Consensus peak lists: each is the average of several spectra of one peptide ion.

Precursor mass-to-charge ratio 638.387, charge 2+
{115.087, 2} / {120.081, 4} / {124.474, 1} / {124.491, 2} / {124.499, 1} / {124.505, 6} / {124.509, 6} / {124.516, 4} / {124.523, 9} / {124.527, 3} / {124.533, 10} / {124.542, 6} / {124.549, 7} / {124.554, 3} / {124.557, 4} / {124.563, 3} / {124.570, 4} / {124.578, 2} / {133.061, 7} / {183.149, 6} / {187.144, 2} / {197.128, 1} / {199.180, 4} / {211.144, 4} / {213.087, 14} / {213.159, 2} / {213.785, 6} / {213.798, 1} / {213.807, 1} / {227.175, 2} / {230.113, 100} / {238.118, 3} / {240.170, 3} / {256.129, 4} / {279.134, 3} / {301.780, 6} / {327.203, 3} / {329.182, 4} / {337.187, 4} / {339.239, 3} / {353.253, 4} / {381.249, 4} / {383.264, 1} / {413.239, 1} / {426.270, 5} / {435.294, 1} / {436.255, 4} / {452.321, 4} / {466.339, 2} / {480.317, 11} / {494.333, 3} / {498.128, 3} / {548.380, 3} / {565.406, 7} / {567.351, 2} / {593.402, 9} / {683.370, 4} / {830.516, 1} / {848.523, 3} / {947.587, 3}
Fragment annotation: y(1) +N 133.061, y(2) +P 230.113, y(3) +V 329.182, y(7) 683.370, b(2) +LL 227.175, b(4) +GP 381.249, b(5) +I 494.333, b(6) +V 593.402, b(9) +PGT 848.523, b(10) +V 947.587, y(2)-NH3 213.087, b(9)-H2O 830.516, a(2) 199.180, a(4) 353.253, a(5) 466.339, a(6) 565.406, int(PI-CO) 183.149, int(VP) 197.128, int(PI) 211.144, int(IV) 213.159, int(PGT-H2O) 238.118, int(PGT) 256.129
Sequence: LLGPIVPGTVVPN, probability 0.99
PTMs: none
Molecular formula: C60H102N14O16
Monoisotopic mass: 1274.7598 Da
Backbone bonds with an ion: 8 of 12
Source protein: 2-methylcitrate dehydratase (prpD, P77243)
Location: 60-72
Protein's organism: Escherichia coli
Residues the ladder does not order: G3-P4, P7-T9

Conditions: The biological material was derived from Escherichia coli. The experiment used HCD for fragmentation.